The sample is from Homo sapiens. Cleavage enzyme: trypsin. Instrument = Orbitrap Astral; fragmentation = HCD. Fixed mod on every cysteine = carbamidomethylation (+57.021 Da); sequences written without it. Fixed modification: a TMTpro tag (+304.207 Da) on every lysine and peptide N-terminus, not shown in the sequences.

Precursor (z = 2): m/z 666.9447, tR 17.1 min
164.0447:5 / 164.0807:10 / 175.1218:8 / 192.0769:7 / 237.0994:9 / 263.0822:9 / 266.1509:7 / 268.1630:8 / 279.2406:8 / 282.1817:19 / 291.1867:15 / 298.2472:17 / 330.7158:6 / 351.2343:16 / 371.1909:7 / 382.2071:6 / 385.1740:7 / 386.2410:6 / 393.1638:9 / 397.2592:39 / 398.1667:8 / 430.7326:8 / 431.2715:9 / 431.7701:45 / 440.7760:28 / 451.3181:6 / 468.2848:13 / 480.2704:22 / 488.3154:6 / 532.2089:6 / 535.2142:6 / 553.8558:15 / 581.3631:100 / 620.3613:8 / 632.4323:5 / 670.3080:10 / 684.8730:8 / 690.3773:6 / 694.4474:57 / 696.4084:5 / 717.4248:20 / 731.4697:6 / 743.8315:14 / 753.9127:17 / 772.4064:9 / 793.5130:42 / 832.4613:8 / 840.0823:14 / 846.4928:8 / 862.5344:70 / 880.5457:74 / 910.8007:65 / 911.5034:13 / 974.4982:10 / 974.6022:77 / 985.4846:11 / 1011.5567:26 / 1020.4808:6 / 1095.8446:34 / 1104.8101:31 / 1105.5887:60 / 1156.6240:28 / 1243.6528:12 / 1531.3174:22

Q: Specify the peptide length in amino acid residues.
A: A total of 9 residues.

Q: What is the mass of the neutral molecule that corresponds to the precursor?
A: 1331.875 Da, i.e. (m/z − 1.00728) × 2.

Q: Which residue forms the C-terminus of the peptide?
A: V, valine.

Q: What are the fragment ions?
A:
- b1, 468.2848
- b2, 581.3631
- b3, 694.4474
- b4, 793.5130

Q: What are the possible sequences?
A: YILVVPLIV
P(correct): 0.95
Alternative assignments: n/a

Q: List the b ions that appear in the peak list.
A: b1, b2, b3 and b4.